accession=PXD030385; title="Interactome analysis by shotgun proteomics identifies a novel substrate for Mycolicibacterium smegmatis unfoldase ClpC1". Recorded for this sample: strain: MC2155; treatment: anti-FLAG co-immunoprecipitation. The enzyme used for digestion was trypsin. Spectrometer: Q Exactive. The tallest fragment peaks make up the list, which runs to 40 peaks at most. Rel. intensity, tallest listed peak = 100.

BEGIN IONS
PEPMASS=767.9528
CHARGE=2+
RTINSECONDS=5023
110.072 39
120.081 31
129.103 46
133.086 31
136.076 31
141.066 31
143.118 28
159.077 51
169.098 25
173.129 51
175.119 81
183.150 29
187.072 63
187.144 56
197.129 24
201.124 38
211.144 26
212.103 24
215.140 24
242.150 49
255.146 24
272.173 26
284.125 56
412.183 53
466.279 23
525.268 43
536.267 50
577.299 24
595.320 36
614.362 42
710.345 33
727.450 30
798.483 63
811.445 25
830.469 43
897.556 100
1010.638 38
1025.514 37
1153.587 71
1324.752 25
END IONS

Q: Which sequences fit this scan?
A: LPADQIVALGALTPR
Confidence: 99%

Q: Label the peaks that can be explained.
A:
* 175.119 = y1
* 272.173 = y2
* 614.362 = y6
* 727.450 = y7
* 798.483 = y8
* 897.556 = y9
* 1010.638 = y10
* 1324.752 = y13
* 211.144 = b2
* 525.268 = b5
* 255.146 = y2-NH3
* 183.150 = a2
* 242.150 = internal ALG
* 284.125 = internal PAD
* 412.183 = internal PADQ